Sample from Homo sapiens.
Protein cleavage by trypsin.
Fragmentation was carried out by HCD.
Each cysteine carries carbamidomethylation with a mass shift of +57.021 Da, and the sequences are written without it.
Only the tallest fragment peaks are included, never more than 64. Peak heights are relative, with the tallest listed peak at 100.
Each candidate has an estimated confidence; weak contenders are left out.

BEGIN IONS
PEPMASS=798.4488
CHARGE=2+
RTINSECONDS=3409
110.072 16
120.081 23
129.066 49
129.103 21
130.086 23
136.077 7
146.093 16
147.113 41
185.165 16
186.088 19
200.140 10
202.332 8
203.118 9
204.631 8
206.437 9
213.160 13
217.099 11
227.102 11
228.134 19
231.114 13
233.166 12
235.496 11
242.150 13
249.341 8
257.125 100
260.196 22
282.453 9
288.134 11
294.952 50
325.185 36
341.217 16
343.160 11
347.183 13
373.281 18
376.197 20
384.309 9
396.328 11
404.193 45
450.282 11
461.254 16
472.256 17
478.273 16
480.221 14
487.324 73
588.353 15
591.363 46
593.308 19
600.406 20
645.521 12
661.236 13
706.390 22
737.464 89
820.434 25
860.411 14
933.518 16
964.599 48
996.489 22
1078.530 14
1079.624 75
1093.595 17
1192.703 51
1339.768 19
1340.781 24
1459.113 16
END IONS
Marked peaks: [(110.072, "imm H"), (120.081, "imm F"), (129.066, "b2"), (129.103, "y1-H2O"), (130.086, "y1-NH3"), (147.113, "y1"), (186.088, "internal-GQ"), (200.140, "internal-NL-CO"), (228.134, "internal-NL"), (257.125, "b3"), (260.196, "y2"), (341.217, "internal-INL"), (343.160, "internal-LDN"), (373.281, "y3"), (376.197, "a4"), (404.193, "b4"), (480.221, "internal-DNLH"), (487.324, "y4"), (600.406, "y5"), (737.464, "y6"), (964.599, "y8"), (996.489, "b9"), (1079.624, "y9"), (1192.703, "y10"), (1339.768, "y11"), (1340.781, "y11 isotope")]
First choice: AGQFLDNLHINLLK
Reliability: very high, 99%
Modifications: none
Mass error: -0.0 ppm
Share of listed intensity explained: 60%
Bonds covered: 11 of 13
Protein: UDP-glucose:glycoprotein glucosyltransferase 2 (UGGT2, Q9NYU1)
Residues: 94-107